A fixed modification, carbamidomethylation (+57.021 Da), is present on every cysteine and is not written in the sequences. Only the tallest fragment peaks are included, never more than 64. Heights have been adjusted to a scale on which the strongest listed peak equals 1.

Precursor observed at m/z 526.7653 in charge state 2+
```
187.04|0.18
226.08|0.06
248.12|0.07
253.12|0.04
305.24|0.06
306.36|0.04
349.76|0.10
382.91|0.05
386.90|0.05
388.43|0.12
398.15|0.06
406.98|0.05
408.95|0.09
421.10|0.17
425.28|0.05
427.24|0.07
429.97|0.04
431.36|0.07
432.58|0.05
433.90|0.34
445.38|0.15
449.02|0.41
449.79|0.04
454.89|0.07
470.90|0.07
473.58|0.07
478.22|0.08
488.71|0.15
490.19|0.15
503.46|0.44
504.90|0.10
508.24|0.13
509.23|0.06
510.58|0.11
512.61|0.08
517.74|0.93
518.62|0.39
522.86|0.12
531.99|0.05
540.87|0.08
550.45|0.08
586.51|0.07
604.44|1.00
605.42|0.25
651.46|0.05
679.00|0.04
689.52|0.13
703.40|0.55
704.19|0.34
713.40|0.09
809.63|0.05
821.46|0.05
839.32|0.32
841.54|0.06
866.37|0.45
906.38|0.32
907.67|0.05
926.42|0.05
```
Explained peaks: 388.43: y3, 503.46: y4, 604.44: y5, 703.40: y6, 866.37: y7, 433.90: y7++, 187.04: b2, 449.02: b4, 550.45: b5, 906.38: b8, 421.10: a4, 517.74: precursor-H2O++, 605.42: y5 M+1
Top candidate: GEYVTDQLK
Estimated probability: 99%
Mass error: -2.4 ppm; Matched intensity: 56%; Bonds covered: 6 of 8; Source protein: VWFD domain-containing protein (A0A516EZ43); Residues: 35-43; Precursor neutral mass: 1051.516 Da

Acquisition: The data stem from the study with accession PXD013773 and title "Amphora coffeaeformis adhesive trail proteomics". Sample origin: Amphora coffeiformis. Conditions of this sample: material: adhesive trail material. Digestion protease: trypsin. Expect fragment mass errors of up to 0.5 m/z.